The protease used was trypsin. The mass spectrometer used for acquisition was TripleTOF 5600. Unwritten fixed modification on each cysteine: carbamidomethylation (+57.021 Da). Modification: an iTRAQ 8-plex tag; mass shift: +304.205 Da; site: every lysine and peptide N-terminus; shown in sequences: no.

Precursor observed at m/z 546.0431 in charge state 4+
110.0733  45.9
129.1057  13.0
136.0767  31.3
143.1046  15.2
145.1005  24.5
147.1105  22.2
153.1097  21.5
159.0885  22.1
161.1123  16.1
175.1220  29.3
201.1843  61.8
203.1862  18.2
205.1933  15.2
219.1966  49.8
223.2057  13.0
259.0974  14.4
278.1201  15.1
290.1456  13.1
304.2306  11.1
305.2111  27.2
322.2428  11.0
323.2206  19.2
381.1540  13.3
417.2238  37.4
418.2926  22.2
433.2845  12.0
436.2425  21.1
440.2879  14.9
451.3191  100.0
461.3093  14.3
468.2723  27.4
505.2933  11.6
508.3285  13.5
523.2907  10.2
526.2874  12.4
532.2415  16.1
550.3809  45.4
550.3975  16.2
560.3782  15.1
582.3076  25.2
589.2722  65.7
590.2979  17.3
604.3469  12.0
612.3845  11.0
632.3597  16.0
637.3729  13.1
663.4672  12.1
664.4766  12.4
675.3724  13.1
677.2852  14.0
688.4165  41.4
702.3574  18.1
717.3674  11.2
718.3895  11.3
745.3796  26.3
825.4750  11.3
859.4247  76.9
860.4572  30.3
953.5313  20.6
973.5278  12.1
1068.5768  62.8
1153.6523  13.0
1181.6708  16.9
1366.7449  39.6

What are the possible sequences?
LAAQHQDIQGLLGDNQR (firm, 99%)

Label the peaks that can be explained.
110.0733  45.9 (imm(H))
129.1057  13.0 (unassigned)
136.0767  31.3 (unassigned)
143.1046  15.2 (unassigned)
145.1005  24.5 (unassigned)
147.1105  22.2 (unassigned)
153.1097  21.5 (unassigned)
159.0885  22.1 (unassigned)
161.1123  16.1 (unassigned)
175.1220  29.3 (y1)
201.1843  61.8 (unassigned)
203.1862  18.2 (unassigned)
205.1933  15.2 (unassigned)
219.1966  49.8 (unassigned)
223.2057  13.0 (unassigned)
259.0974  14.4 (unassigned)
278.1201  15.1 (unassigned)
290.1456  13.1 (unassigned)
304.2306  11.1 (unassigned)
305.2111  27.2 (unassigned)
322.2428  11.0 (unassigned)
323.2206  19.2 (unassigned)
381.1540  13.3 (internal-HQD)
417.2238  37.4 (y3)
418.2926  22.2 (b1)
433.2845  12.0 (unassigned)
436.2425  21.1 (unassigned)
440.2879  14.9 (unassigned)
451.3191  100.0 (unassigned)
461.3093  14.3 (unassigned)
468.2723  27.4 (b6-18(2+))
505.2933  11.6 (unassigned)
508.3285  13.5 (unassigned)
523.2907  10.2 (unassigned)
526.2874  12.4 (b7-17(2+))
532.2415  16.1 (y4)
550.3809  45.4 (unassigned)
550.3975  16.2 (unassigned)
560.3782  15.1 (b3)
582.3076  25.2 (unassigned)
589.2722  65.7 (y5)
590.2979  17.3 (unassigned)
604.3469  12.0 (unassigned)
612.3845  11.0 (unassigned)
632.3597  16.0 (unassigned)
637.3729  13.1 (unassigned)
663.4672  12.1 (unassigned)
664.4766  12.4 (unassigned)
675.3724  13.1 (b10-17(2+))
677.2852  14.0 (unassigned)
688.4165  41.4 (b4)
702.3574  18.1 (y6)
717.3674  11.2 (unassigned)
718.3895  11.3 (unassigned)
745.3796  26.3 (unassigned)
825.4750  11.3 (b5)
859.4247  76.9 (unassigned)
860.4572  30.3 (unassigned)
953.5313  20.6 (b6)
973.5278  12.1 (unassigned)
1068.5768  62.8 (b7)
1153.6523  13.0 (unassigned)
1181.6708  16.9 (b8)
1366.7449  39.6 (b10)

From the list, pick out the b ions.
b1, b3, b4, b5, b6, b7, b8 and b10.

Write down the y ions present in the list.
y1, y3, y4, y5 and y6.